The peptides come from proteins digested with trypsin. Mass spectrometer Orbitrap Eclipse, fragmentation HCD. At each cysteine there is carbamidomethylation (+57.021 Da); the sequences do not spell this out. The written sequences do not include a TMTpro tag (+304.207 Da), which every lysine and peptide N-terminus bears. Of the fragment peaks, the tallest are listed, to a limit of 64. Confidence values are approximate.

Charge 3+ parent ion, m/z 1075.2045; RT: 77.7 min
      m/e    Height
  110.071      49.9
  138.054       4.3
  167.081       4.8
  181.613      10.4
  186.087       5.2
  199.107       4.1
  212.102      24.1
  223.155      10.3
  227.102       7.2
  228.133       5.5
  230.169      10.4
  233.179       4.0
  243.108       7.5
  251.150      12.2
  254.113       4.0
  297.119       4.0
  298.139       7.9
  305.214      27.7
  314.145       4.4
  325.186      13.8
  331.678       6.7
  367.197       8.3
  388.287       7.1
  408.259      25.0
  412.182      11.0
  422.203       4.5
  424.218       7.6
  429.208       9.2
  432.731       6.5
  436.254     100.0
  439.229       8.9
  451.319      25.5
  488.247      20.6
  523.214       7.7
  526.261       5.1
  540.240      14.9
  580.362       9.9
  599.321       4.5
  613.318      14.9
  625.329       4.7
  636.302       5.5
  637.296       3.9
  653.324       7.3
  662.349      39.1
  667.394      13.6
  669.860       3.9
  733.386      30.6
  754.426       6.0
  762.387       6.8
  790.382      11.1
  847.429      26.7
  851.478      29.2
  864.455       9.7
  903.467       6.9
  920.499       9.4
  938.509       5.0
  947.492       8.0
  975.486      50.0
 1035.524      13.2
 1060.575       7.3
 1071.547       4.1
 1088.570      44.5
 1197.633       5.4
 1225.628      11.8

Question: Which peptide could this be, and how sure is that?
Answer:
1. MPEANQLHLPNLNSQVDS(ph)PSSEK, good
2. MPEANQLHLPNLNS(ph)QVDSPSSEK, speculative
Localization is not certain.

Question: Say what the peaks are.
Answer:
mz,ion
436.254,b1+
975.486,b6+
110.071,imm(H)
1088.570,b7+
662.349,b3+
733.386,b4+
851.478,y5+
305.214,tag ion
847.429,b5+
451.319,y1+
408.259,a1+
212.102,int(PN)
613.318,b8++
540.240,int(PEANQ)
325.186,int(LPN)
667.394,y3+
1035.524,y7-H3PO4+
251.150,int(LH)
1225.628,b8+
412.182,int(PEAN)
223.155,int(LH-CO)
580.362,y2+
920.499,y6-H3PO4+
429.208,int(NLNS)
439.229,int(PNLN)
947.492,a6+
298.139,int(PEA)
243.108,int(NQ)
1060.575,a7+
653.324,int(PEANQL)
227.102,int(PE)
754.426,y4+
228.133,int(NL)
1197.633,a8+
186.087,int(AN)
526.261,int(PNLNS)
314.145,int(ANQ)
1071.547,b7-NH3+
199.107,int(PE-CO)
669.860,b9++

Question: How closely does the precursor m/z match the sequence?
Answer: The computed m/z is 1075.2032; the error is therefore +1.2 ppm.